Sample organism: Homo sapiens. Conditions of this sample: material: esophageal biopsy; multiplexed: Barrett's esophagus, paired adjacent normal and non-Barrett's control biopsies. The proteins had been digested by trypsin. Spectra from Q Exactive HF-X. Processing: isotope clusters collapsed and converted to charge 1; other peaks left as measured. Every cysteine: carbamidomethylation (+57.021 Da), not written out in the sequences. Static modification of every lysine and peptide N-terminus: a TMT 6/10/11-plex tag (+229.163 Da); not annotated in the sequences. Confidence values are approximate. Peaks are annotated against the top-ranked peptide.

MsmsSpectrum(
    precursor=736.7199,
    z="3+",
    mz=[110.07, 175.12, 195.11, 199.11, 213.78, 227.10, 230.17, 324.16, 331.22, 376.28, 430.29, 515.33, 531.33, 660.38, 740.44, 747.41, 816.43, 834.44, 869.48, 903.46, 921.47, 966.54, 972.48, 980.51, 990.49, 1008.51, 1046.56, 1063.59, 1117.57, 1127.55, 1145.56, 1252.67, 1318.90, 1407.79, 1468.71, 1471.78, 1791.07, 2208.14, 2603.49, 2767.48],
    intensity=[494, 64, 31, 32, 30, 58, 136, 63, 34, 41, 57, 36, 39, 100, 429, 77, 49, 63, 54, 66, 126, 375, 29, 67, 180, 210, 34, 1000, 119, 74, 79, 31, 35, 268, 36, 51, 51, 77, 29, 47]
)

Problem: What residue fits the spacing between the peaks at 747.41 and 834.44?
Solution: That is a gap of 87.03, so it matches serine (S) (residue mass 87.03).

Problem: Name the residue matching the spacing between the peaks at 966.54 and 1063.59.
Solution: It works out to 97.05, which fits proline (P) (residue mass 97.05).

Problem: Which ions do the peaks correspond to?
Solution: 175.12: y1 +R, 515.33: y5, 740.44: y7 +PQ, 869.48: y8 +E, 966.54: y9 +P, 1063.59: y10 +P, 331.22: b1 +T, 430.29: b2 +V, 531.33: b3 +T, 660.38: b4 +E, 747.41: b5 +S, 834.44: b6 +S, 921.47: b7 +S, 1008.51: b8 +S, 1145.56: b9 +H, 1468.71: b12 +PPE, 1046.56: y10-NH3, 816.43: b6-H2O, 903.46: b7-H2O, 990.49: b8-H2O, 1127.55: b9-H2O, 980.51: a8, 1117.57: a9, 2208.14: prec, 195.11: PP internal, 199.11: PE-CO internal, 227.10: PE internal, 324.16: PPE internal, 110.07: imm H, 230.17: whole tag

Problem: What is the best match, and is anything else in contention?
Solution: TVTESSSSHPPEPQGLGLR (0.99)